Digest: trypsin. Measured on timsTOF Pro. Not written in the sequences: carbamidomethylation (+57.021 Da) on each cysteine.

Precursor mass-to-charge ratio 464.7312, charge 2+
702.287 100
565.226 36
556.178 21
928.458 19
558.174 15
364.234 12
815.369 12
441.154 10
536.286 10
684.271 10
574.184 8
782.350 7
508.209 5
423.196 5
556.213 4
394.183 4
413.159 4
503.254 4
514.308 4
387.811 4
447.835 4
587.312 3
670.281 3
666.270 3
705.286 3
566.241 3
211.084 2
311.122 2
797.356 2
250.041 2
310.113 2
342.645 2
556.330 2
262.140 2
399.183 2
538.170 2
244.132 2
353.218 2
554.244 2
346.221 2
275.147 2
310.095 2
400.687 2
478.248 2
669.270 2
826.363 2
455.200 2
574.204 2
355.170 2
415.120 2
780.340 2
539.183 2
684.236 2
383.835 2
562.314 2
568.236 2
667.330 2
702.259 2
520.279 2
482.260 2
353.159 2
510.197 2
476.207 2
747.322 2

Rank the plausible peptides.
LLHGDMDK, very high, 99%

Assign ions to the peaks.
244.132: y_2-H2O, 262.140: y_2, 310.113: HGD internal, 342.645: y_6-H2O^2+, 346.221: b_3-H2O, 364.234: b_3, 399.183: y_7-H2O^2+, 423.196: LHGD internal, 441.154: HGDM internal, 508.209: y_4, 536.286: b_5, 565.226: y_5, 667.330: b_6, 684.271: y_6-H2O, 702.287: y_6, 782.350: b_7, 797.356: y_7-H2O, 815.369: y_7, 928.458: parent

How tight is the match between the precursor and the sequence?
The m/z calculates to 464.7315, so the error is -0.6 ppm.

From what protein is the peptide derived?
1-(5-phosphoribosyl)-5-[(5-phosphoribosylamino)methylideneamino] imidazole-4-carboxamide isomerase (hisA, Q9A230), residues 17 to 24.

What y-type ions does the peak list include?
y2, y4, y5, y6 and y7.

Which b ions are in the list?
b3, b5, b6 and b7.